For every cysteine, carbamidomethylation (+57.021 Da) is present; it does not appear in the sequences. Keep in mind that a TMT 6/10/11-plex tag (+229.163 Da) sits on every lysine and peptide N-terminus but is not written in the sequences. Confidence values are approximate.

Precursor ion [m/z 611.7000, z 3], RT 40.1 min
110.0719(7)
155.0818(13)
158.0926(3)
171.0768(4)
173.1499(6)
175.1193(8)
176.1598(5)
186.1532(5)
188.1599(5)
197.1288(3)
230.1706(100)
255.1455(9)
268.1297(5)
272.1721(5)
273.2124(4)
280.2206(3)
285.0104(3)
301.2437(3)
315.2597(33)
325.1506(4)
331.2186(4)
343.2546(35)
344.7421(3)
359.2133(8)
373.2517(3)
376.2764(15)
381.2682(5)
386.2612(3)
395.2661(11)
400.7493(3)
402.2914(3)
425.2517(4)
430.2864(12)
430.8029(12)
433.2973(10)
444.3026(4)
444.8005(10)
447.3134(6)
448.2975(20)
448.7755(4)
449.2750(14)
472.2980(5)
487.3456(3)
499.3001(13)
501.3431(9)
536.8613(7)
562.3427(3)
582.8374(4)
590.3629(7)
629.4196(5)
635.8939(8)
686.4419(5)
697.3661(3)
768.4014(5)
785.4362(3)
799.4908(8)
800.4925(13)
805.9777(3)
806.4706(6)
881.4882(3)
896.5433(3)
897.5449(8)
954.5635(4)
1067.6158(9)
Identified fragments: 175.1193 is y1 +R, 272.1721 is y2 +P, 499.3001 is y4 +QV, 344.7421 is b2^2 +KT, 395.2661 is b3^2 +T, 444.8005 is b4^2 +V, 501.3431 is b5^2 +L, 536.8613 is b6^2 +A, 158.0926 is y1-NH3, 255.1455 is y2-NH3, 697.3661 is y6-CH4SO, 768.4014 is y7-CH4SO, 881.4882 is y8-CH4SO, 386.2612 is b3-H2O^2, 590.3629 is p-CH4SO^3, 230.1706 is whole tag
Best hit: KTTVLAM[Oxidation]DQVPR [very likely, 90%]
Modifications: oxidation on M7
Molecular formula: C74[13C]8H143N19[15N]2O23S
Theoretical neutral mass: 1832.0595 Da
Explained intensity: 36%
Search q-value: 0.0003
Precursor neutral mass: 1832.078 Da

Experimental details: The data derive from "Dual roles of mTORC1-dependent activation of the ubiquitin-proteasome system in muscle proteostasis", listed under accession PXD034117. Source species: Mus musculus. Sample details: material: skeletal muscle. Protease used: trypsin. Mass spectrometer: Q Exactive HF.